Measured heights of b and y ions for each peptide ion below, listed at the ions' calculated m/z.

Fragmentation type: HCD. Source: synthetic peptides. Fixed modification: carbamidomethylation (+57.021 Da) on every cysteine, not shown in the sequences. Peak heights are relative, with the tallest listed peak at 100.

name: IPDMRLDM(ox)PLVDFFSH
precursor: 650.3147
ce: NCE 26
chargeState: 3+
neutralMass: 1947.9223
mass_to_charge: [156.077, 211.144, 243.109, 390.177, 421.215, 481.243, 494.733, 537.246, 543.260, 554.760, 599.802, 649.336, 652.273, 706.849, 751.341, 780.383, 812.387, 841.424, 864.425, 869.900, 918.426, 961.478, 988.459, 1108.513]
relInt: [19, 12, 12, 4, 6, 25, 23, 12, 27, 4, 19, 8, 31, 8, 35, 4, 12, 4, 4, 37, 100, 13, 10, 2]
annotation: ["y1+", "b2+", "y2+", "y3+", "b7++", "y8++", "b8++", "y4+", "b9++", "y9++", "b10++", "b11++", "y5+", "b12++", "y6+", "b13++", "y13++", "b7+", "y7+", "y14++", "y15++", "y8+", "b8+", "y9+"]

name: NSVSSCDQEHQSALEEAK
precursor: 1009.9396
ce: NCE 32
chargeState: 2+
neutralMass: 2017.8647
mass_to_charge: [147.113, 202.082, 218.150, 301.151, 347.193, 589.319, 747.388, 816.352, 859.868, 875.447, 909.402, 952.918, 1012.506, 1141.548, 1144.432, 1272.491, 1544.665, 1718.729]
relInt: [39, 100, 95, 90, 45, 47, 63, 27, 89, 60, 31, 29, 77, 29, 39, 32, 47, 56]
annotation: ["y1+", "b2+", "y2+", "b3+", "y3+", "y5+", "y7+", "y14++", "y15++", "y8+", "y16++", "y17++", "y9+", "y10+", "b10+", "b11+", "y13+", "y15+"]

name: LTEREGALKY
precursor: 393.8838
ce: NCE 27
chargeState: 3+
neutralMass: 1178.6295
mass_to_charge: [182.081, 215.139, 310.176, 418.735, 423.260, 483.256, 533.780, 551.319, 757.384, 870.468]
relInt: [12, 6, 17, 3, 2, 30, 100, 2, 66, 3]
annotation: ["y1+", "b2+", "y2+", "y7++", "y3+", "y8++", "y9++", "y5+", "b7+", "b8+"]

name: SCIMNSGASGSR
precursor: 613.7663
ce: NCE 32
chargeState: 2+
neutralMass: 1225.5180
mass_to_charge: [175.119, 248.070, 262.151, 319.172, 361.154, 406.204, 477.242, 492.194, 534.263, 606.237, 621.295, 735.338, 866.378, 965.382, 979.463]
relInt: [5, 82, 2, 5, 36, 9, 5, 2, 25, 1, 34, 65, 100, 2, 58]
annotation: ["y1+", "b2+", "y2+", "y3+", "b3+", "y4+", "y5+", "b4+", "y6+", "b5+", "y7+", "y8+", "y9+", "b10+", "y10+"]

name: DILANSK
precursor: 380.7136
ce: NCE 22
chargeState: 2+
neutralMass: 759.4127
mass_to_charge: [147.113, 229.118, 234.145, 266.658, 342.202, 348.188, 419.225, 532.309]
relInt: [1, 21, 3, 2, 2, 4, 22, 100]
annotation: ["y1+", "b2+", "y2+", "y5++", "b3+", "y3+", "y4+", "y5+"]

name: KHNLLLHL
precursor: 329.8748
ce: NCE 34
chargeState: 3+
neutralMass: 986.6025
mass_to_charge: [132.102, 133.584, 190.606, 247.148, 266.161, 269.161, 380.204, 382.245, 430.261, 493.288, 495.329, 606.372]
relInt: [10, 1, 2, 2, 10, 100, 9, 33, 2, 3, 8, 2]
annotation: ["y1+", "b2++", "b3++", "b4++", "b2+", "y2+", "b3+", "y3+", "y7++", "b4+", "y4+", "b5+"]